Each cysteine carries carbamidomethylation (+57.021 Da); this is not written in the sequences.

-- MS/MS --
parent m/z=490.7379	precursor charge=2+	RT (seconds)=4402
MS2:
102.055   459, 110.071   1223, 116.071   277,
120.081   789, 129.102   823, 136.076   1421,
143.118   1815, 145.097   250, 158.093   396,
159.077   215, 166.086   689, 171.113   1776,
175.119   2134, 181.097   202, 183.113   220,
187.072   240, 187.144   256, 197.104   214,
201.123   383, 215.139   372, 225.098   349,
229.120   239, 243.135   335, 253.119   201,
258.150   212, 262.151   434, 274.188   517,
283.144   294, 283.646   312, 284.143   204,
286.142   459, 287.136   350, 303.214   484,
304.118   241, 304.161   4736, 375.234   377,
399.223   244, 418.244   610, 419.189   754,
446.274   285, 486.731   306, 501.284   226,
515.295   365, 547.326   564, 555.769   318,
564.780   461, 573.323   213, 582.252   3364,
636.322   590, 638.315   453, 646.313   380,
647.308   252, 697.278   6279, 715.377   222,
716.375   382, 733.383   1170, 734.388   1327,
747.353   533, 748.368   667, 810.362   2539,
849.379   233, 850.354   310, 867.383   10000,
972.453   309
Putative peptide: LGLDYDER
Reliability: high
Backbone bonds with an ion: 7 of 7
Protein match: Prohibitin-1 (PHB1, P40961)
Organism: Saccharomyces cerevisiae
Measured neutral mass: 979.461 Da
Stretches of unproven order: none
Fragment assignments: y7 867.383 | y5 697.278 | y2 304.161 | y4 582.252 | y6 810.362 | y1 175.119 | a2 143.118 | b2 171.113 | imm. Y 136.076 | y3 419.189 | GLD internal 286.142 | imm. E 102.055 | y1-NH3 158.093 | LD-CO internal 201.123 | y2-NH3 287.136 | y7-NH3 850.354 | b4 399.223 | LD internal 229.120 | y7-H2O 849.379

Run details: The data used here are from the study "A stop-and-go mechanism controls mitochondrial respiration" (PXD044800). Taxon: Saccharomyces cerevisiae. Sample details: material: mitochondria. Digestion of the proteins employed trypsin. Data acquired on Orbitrap Exploris 480.